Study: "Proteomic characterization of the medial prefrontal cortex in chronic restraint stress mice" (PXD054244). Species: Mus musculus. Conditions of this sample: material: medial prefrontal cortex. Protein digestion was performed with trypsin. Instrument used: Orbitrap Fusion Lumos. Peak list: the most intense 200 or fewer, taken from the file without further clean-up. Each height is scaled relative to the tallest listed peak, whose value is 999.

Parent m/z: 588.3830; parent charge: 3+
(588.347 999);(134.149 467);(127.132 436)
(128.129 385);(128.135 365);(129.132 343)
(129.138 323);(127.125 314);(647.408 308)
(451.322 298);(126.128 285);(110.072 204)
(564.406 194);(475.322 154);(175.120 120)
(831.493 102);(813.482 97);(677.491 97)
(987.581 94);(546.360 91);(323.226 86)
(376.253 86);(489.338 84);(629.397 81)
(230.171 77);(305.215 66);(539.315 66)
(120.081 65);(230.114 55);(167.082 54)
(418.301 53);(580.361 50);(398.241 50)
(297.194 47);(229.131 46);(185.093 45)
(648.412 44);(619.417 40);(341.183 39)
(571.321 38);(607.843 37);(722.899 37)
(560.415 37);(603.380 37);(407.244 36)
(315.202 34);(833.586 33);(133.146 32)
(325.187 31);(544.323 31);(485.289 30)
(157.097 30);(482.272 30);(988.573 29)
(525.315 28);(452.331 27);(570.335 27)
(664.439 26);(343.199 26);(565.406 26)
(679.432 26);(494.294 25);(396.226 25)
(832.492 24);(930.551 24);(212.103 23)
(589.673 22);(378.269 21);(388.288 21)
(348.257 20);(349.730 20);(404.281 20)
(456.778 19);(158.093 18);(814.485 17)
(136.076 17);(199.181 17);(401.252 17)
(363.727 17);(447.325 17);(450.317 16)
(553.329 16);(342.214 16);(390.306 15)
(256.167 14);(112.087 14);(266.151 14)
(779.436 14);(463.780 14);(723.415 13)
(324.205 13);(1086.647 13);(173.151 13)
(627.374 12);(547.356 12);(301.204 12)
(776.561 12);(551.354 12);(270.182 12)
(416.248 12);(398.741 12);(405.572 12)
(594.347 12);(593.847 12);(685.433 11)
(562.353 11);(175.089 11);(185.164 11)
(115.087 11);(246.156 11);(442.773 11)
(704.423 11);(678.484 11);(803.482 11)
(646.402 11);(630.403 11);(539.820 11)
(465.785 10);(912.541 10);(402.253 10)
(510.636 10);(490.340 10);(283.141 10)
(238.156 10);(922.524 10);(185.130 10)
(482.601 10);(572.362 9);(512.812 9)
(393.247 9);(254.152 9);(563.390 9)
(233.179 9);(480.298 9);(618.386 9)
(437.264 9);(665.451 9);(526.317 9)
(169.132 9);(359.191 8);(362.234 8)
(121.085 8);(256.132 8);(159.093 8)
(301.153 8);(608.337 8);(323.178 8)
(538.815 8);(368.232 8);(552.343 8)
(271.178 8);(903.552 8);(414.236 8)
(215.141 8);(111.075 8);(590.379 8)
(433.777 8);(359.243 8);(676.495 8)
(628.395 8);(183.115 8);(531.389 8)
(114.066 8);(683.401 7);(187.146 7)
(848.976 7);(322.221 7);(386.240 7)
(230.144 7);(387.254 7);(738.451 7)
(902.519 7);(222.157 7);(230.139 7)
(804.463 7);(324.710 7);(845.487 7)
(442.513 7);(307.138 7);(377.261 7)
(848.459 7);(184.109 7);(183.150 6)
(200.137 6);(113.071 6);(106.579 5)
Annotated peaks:
126.128 reporter ion
127.125 reporter ion
127.132 reporter ion
128.129 reporter ion
128.135 reporter ion
129.132 reporter ion
129.138 reporter ion
133.146 reporter ion
134.149 reporter ion
256.132 int(GTP)
256.167 int(VGV)
270.182 int(GVL)
305.215 tag ion
341.183 int(PSVG)
343.199 int(SVGV)
348.257 a1
376.253 b1
451.322 y1
489.338 b2
490.340 b2 isotope
546.360 b3
564.406 y2
565.406 y2 isotope
629.397 b4-H2O
630.403 b4-H2O isotope
647.408 b4
648.412 b4 isotope
677.491 y3
776.561 y4
813.482 b6-H2O
814.485 b6-H2O isotope
831.493 b6
832.492 b6 isotope
833.586 y5
987.581 b8
1086.647 b9
Proposed peptides:
  [TMTpro]-AIGTPSVGVLLK[TMTpro]	very strong, 99%
Chemical formula: C69[13C]14H145N15[15N]4O21 | Theoretical neutral mass: 1762.1214 Da | Bonds covered: 10 of 11 | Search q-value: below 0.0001 | Protein: Protein furry homolog (Fry, E9Q8I9) | Position in protein: 958-969 | Protein's organism: Mus musculus | Neutral mass: 1762.127 Da | Order taken from the database: P5-S6